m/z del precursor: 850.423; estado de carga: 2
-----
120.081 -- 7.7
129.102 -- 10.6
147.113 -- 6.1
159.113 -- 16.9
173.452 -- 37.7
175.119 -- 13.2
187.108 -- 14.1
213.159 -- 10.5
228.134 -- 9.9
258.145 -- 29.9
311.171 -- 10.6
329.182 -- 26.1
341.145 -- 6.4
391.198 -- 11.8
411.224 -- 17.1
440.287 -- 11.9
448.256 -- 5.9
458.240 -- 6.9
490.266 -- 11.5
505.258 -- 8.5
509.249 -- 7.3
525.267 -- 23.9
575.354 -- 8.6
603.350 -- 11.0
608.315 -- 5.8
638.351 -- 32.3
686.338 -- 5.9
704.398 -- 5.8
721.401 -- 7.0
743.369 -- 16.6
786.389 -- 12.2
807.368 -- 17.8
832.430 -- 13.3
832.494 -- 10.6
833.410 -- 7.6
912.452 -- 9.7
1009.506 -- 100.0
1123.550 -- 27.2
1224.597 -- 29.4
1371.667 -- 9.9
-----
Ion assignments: 120.081 imm(F) | 159.113 a2 | 175.119 y1 | 187.108 b2 | 258.145 b3 | 311.171 b4-H2O | 329.182 b4 | 391.198 AAFT internal | 458.240 b5-H2O | 505.258 y8++ | 686.338 y11++ | 912.452 y7 | 1009.506 y8 | 1123.550 y9 | 1224.597 y10 | 1371.667 y11
Suggested sequence: SVAAFTNPSTNSYK(cam)R, probability 0.70
Measured neutral mass: 1698.831 Da

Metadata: The study covers Sulfurospirillum multivorans and Sulfurospirillum cavolei NBRC 109482. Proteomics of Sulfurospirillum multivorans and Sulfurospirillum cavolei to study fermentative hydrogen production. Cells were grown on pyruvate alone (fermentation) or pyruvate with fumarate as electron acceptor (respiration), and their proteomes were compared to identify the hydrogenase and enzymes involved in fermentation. Recorded for this sample: material: cells; extract: crude extract, short SDS gel cleanup. The protease used was trypsin. Tandem mass spectra were obtained on Orbitrap Fusion by means of HCD fragmentation.